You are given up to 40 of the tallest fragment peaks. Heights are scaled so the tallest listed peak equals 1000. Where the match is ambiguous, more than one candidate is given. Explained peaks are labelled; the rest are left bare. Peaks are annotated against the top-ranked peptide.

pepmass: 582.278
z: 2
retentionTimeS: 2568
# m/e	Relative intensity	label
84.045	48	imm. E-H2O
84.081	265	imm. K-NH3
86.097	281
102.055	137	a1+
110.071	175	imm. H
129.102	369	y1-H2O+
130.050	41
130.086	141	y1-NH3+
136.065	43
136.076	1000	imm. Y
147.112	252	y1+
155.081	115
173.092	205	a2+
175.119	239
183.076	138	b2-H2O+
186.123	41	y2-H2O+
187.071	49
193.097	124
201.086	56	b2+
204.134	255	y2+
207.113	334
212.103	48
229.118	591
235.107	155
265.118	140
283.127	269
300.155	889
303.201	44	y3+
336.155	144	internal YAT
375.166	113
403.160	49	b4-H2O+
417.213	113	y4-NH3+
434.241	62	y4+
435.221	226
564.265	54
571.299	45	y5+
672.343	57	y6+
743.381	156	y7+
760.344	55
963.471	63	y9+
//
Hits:
#1 EAGYATHMVGK | very high
PTMs: none | Formula: C50H78N14O16S | Calculated monoisotopic mass: 1162.5441 Da | Backbone bonds with an ion: 8 of 10 | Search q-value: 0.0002 | Order taken from the database: E1-A2, G3-Y4

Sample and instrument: Species of origin: Mus musculus. The sample: material: whole brain lysate immunoprecipitate; treatment: anti-Gαo IP, GTPγS; dose: 100 µM nucleotide; extract: gel plug in-gel tryptic digest. Enzyme: trypsin. Spectrometer: Q Exactive Plus.